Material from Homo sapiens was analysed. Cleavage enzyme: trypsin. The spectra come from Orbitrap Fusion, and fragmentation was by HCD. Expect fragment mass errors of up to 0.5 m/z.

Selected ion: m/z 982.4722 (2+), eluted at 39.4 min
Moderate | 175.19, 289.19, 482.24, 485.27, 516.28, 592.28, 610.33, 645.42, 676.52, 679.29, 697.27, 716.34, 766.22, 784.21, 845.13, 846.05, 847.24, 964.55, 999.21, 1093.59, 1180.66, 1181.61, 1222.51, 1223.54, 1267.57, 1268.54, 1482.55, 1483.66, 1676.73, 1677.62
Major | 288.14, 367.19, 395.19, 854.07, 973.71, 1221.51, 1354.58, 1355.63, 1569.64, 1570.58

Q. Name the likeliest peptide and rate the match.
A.
1. GSIHSQSSSFTEAEIDIR | 99%

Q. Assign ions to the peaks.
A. y1 = 175.19; y2 = 288.14; a4 = 367.19; b4 = 395.19; b5 = 482.24; y4 = 516.28; b6-H2O = 592.28; b6 = 610.33; y5 = 645.42; b7-H2O = 679.29; b7 = 697.27; y6 = 716.34; b8-H2O = 766.22; b8 = 784.21; y15++ = 854.07; precursor-H2O++ = 973.71; y9 = 1093.59; y10 = 1180.66; y10 isotope = 1181.61; y11 = 1267.57; y11 isotope = 1268.54; y12 = 1354.58; y12 isotope = 1355.63; y13 = 1482.55; y14 = 1569.64; b16 = 1676.73; b16 isotope = 1677.62

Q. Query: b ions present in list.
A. b4, b5, b6, b7, b8 and b16.